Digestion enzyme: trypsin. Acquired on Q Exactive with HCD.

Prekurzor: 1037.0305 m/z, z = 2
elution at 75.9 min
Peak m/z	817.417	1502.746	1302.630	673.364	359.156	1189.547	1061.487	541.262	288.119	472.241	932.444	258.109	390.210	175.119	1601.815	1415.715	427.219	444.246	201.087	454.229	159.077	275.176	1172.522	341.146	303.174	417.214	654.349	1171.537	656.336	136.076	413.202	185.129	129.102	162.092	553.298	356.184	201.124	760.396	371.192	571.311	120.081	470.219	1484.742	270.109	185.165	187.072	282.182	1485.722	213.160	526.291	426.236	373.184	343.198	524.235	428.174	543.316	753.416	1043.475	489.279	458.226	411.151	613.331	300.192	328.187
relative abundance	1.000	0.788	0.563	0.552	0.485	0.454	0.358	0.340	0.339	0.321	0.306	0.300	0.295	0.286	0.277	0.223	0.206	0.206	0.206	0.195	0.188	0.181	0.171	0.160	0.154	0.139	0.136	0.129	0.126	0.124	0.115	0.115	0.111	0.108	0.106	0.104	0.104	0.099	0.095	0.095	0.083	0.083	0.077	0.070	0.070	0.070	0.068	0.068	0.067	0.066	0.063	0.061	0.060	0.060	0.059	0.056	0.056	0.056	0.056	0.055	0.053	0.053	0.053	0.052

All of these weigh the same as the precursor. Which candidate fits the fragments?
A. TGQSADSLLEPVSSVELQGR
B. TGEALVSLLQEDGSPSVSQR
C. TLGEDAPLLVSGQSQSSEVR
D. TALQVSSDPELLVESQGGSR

Pick B, TGEALVSLLQEDGSPSVSQR.

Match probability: 0.99
Matched peaks:
m/z 159.08: b2
m/z 175.12: y1
m/z 185.13: internal AL
m/z 185.17: internal LV-28
m/z 187.07: internal GE
m/z 201.09: internal EA
m/z 201.12: internal SL
m/z 213.16: internal LV
m/z 258.11: internal QE
m/z 270.11: b3-18
m/z 282.18: internal LVS-18
m/z 288.12: b3
m/z 300.19: internal LVS
m/z 341.15: b4-18
m/z 359.16: b4
m/z 371.19: internal LQE
m/z 373.18: y3-17
m/z 390.21: y3
m/z 444.25: a5
m/z 454.23: b5-18
m/z 472.24: b5
m/z 489.28: y4
m/z 543.32: a6
m/z 553.30: b6-18
m/z 571.31: b6
m/z 656.34: y6-17
m/z 673.36: y6
m/z 753.42: b8-18
m/z 760.40: y7
m/z 817.42: y8
m/z 932.44: y9
m/z 1043.48: y10-18
m/z 1061.49: y10
m/z 1171.54: y11-18
m/z 1172.52: y11-17
m/z 1189.55: y11
m/z 1302.63: y12
m/z 1415.72: y13
m/z 1484.74: y14-18
m/z 1485.72: y14-17
m/z 1502.75: y14
m/z 1601.82: y15